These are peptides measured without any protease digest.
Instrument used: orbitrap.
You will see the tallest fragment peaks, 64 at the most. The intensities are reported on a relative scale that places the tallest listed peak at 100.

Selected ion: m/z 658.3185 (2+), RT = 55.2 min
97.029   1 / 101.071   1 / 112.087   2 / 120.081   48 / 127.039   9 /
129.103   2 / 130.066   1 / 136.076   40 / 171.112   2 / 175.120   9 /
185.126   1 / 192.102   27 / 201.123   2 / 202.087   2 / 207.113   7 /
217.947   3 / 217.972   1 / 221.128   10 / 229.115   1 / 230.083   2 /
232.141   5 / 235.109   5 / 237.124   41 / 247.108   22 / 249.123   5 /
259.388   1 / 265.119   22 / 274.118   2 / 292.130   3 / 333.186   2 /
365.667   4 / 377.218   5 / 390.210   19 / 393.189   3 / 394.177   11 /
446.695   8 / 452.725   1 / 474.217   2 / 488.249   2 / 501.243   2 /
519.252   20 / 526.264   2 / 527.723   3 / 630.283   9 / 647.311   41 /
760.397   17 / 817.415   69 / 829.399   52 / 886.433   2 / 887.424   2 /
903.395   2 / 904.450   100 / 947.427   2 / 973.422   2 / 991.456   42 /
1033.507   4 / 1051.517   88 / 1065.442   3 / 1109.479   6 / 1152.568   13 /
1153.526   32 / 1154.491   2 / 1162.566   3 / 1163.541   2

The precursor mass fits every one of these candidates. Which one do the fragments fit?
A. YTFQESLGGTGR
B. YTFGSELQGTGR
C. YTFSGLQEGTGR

Choice C, YTFSGLQEGTGR. In terms of matched b and y ions, the counts are 10 for A, 11 for B and 14 for C.

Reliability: high, 99%
Matched peaks: {"175.120": "y1", "232.141": "y2", "333.186": "y3", "390.210": "y4", "519.252": "y5", "647.311": "y6", "760.397": "y7", "817.415": "y8", "904.450": "y9", "452.725": "y9++", "1051.517": "y10", "526.264": "y10++", "1152.568": "y11", "265.119": "b2", "501.243": "y5-H2O", "630.283": "y6-NH3", "886.433": "y9-H2O", "887.424": "y9-NH3", "1033.507": "y10-H2O", "247.108": "b2-H2O", "394.177": "b3-H2O", "237.124": "a2", "171.112": "int(GL)", "207.113": "int(FS-CO)", "221.128": "int(TF-CO)", "235.109": "int(FS)", "249.123": "int(TF)", "274.118": "int(FSG-H2O)", "292.130": "int(FSG)", "101.071": "Imm-Q", "112.087": "Imm-R-NH3", "120.081": "Imm-F", "136.076": "Imm-Y"}